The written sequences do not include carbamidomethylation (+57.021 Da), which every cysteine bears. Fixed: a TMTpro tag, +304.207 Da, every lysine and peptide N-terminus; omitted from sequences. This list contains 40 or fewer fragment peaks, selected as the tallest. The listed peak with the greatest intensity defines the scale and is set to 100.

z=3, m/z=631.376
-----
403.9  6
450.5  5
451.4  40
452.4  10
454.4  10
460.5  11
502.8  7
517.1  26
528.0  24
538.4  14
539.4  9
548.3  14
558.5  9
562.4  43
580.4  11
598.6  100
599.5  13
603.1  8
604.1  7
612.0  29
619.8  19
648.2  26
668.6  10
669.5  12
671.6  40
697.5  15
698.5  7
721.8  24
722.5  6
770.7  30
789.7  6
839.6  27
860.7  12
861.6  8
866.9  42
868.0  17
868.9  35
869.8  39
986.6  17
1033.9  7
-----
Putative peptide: RESELIYVFK [near certain, 99%]
Modified residues: only the fixed ones
Molecular formula: C76[13C]14H144N16[15N]4O23
Monoisotopic mass: 1891.1064 Da
Intensity explained: 43%
Bond coverage: 6 of 9
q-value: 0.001
Source protein: MICAL-like protein 1 (MICALL1, Q8N3F8)
Observed mass: 1891.106 Da
Peak assignments: 451.4 is y1; 697.5 is y3; 860.7 is y4; 403.9 is b4²⁺; 460.5 is b5²⁺; 517.1 is b6²⁺; 648.2 is b8²⁺; 721.8 is b9²⁺; 580.4 is y2-H2O; 789.7 is b4-NH3; 562.4 is a2; 598.6 is y2 or b7²⁺; 452.4 is y1+i; 698.5 is y3+i; 861.6 is y4+i

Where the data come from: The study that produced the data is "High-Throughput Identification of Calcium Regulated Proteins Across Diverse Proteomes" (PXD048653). Species: Homo sapiens. Proteome integral solubility alteration (PISA) thermal stability assays were used to find proteins whose thermostability changes with calcium, across human cell lysate, yeast lysate and mouse mitochondria. In these runs, HEK293T lysates treated with EGTA, calcium, magnesium or calcium plus magnesium were heated over a 42-62 °C gradient, and the soluble fractions were TMTpro-multiplexed and fractionated. Sample details: strain: HEK293T; material: cell lysate, soluble fraction after heating; treatment: thermal gradient 42-62 °C (PISA). Enzymatic digestion was performed using trypsin. Spectra from Orbitrap Eclipse, fragmentation method CID. Fragment masses are of low resolution, good to about 0.5 m/z.